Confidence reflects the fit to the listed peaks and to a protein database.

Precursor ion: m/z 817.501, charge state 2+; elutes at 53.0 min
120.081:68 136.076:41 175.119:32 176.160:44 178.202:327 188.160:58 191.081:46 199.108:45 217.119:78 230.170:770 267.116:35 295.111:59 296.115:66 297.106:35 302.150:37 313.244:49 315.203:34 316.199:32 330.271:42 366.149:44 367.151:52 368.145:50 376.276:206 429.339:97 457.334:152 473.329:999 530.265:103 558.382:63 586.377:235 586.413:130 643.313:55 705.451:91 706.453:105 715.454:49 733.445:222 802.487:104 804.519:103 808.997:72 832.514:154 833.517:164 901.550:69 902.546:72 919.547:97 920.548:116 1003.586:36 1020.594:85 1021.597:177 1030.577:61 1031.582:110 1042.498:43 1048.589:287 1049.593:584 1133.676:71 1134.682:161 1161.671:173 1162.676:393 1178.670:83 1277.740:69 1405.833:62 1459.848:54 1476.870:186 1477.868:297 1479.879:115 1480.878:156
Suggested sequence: K(tmt)VEFVSELPK(tmt) (90%); or (tmt)-KVEFVSELPK(tmt) (10%)
Modified residues: a TMT 6/10/11-plex tag on K1 and a TMT 6/10/11-plex tag on K10; Chemical formula: C71[13C]8H130N14[15N]2O20; Explained intensity: 52%; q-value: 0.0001; Protein: Acyl-coenzyme A synthetase ACSM1, mitochondrial (Acsm1, Q91VA0); Species: Mus musculus; Neutral mass: 1632.987 Da; Residues whose order the peaks leave open: K1-V2
Matched peaks for the first candidate: 120.081 [immonium F]; 230.170 [cleaved tag]; 330.271 [a1+]; 376.276 [y1+]; 429.339 [a2+]; 457.334 [b2+]; 473.329 [y2+]; 558.382 [a3+]; 586.377 [b3+]; 586.413 [y3+]; 705.451 [a4+]; 715.454 [y4+]; 733.445 [b4+]; 802.487 [y5+]; 804.519 [a5+]; 832.514 [b5+]; 833.517 [b5+ isotope]; 901.550 [y6+]; 902.546 [y6+ isotope]; 919.547 [b6+]; 1020.594 [a7+]; 1030.577 [b7-H2O+]; 1048.589 [b7+]; 1133.676 [a8+]; 1161.671 [b8+]

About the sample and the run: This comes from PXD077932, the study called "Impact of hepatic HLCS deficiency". Sample source (organism): Mus musculus. Conditions of this sample: run type: fraction series; material: liver; genotype: Hlcs floxed; time: 24 h fasted; tmt mix: eGFP-injected control and iCre-injected Hlcs liver knockout; fraction: 4. Protease used: trypsin. Instrument: Orbitrap Fusion Lumos; fragmentation: HCD.